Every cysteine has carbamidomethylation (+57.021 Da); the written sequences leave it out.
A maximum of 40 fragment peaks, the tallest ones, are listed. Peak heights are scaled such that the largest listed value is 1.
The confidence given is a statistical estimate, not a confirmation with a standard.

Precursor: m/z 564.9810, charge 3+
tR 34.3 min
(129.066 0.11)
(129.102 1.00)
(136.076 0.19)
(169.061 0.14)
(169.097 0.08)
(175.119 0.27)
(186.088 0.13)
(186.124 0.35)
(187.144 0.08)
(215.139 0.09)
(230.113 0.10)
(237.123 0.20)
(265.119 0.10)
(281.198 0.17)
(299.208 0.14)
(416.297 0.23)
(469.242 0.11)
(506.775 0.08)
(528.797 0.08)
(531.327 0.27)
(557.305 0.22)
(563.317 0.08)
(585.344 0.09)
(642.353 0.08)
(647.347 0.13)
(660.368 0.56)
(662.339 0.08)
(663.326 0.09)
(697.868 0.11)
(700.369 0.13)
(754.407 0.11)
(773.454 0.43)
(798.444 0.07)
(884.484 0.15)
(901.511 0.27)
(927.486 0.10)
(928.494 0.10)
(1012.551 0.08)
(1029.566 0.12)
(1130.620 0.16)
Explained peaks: y1 = 175.119, y3 = 416.297, y4 = 531.327, y5 = 660.368, y6 = 773.454, y7 = 901.511, y8 = 1029.566, y9 = 1130.620, y10^2+ = 647.347, y11^2+ = 697.868, y12^2+ = 754.407, b2 = 186.124, b3 = 299.208, b5 = 563.317, y5-H2O = 642.353, y7-NH3 = 884.484, y8-NH3 = 1012.551, y8-NH3^2+ = 506.775, y9-NH3^2+ = 557.305, b2-NH3 = 169.097, b3-H2O = 281.198, internal-LT-CO = 187.144, internal-LT = 215.139, internal-TQ = 230.113, internal-TY-CO = 237.123, internal-TY = 265.119, imm. Y = 136.076
Candidate: GKLTYTQQLEDLKR
ID confidence: near certain
Modifications: none
Chemical formula: C74H125N21O24
Monoisotopic mass: 1691.9206 Da
Error: +0.3 ppm
Intensity explained: 69%
Bond coverage: 11 of 13
From protein: Myosin-7 (Myh7, Q91Z83)
Position in protein: 1304-1317
Residues whose order the peaks leave open: G1-K2, L12-K13

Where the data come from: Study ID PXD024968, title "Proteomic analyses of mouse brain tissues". Sample source (organism): Mus musculus. Proteolytic enzyme: trypsin. Instrument used: Q Exactive HF. Fragmentation used: HCD.